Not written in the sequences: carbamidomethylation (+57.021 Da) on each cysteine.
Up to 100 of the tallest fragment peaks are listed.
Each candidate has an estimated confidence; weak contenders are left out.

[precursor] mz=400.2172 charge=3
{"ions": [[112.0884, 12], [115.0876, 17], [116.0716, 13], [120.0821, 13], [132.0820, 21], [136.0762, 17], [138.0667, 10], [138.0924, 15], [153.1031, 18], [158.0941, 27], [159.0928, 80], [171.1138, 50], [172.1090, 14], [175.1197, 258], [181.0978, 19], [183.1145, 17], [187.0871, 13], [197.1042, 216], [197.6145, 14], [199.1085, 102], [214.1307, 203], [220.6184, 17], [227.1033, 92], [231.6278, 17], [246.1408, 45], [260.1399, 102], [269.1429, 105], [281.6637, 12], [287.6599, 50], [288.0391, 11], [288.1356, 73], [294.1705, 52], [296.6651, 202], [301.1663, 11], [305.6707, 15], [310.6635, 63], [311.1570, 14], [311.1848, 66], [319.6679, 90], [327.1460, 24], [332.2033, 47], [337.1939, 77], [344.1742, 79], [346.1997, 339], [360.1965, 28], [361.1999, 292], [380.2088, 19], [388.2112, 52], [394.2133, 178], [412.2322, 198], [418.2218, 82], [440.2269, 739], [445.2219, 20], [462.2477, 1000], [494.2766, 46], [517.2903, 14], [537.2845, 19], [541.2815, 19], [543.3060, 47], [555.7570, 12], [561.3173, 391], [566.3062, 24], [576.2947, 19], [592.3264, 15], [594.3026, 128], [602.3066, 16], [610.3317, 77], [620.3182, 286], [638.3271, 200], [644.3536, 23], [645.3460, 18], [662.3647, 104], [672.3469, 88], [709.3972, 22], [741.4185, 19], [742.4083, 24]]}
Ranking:
#1 GRPEPTVTWR: confident
Modified residues: none
Elemental formula: C53H83N17O15
Monoisotopic mass: 1197.6255 Da
Mass error: +3.6 ppm
Share of listed intensity explained: 76%
Peak annotations:
112.0884	imm(R-NH3)
158.0941	y1-NH3
159.0928	imm(W)
171.1138	int PT-CO
175.1197	y1
181.0978	int PT-H2O
197.1042	b2-NH3
199.1085	int PT
214.1307	b2
220.6184	b4(2+)
227.1033	int PE
231.6278	y3(2+)
260.1399	b5-H2O(2+)
269.1429	b5(2+)
288.1356	int TW
310.6635	b6-H2O(2+)
311.1570	b6-NH3(2+)
311.1848	b3
319.6679	b6(2+)
344.1742	y2-NH3
360.1965	b7-H2O(2+)
361.1999	y2
380.2088	y6(2+)
394.2133	prec-H2O(3+)
412.2322	a4
440.2269	b4
445.2219	y3-NH3
462.2477	y3
537.2845	b5
543.3060	y4-H2O
561.3173	y4
610.3317	a6
620.3182	b6-H2O
638.3271	b6
644.3536	y5-H2O
662.3647	y5

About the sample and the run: The biological source of the sample is Homo sapiens. Fragmentation technique: HCD.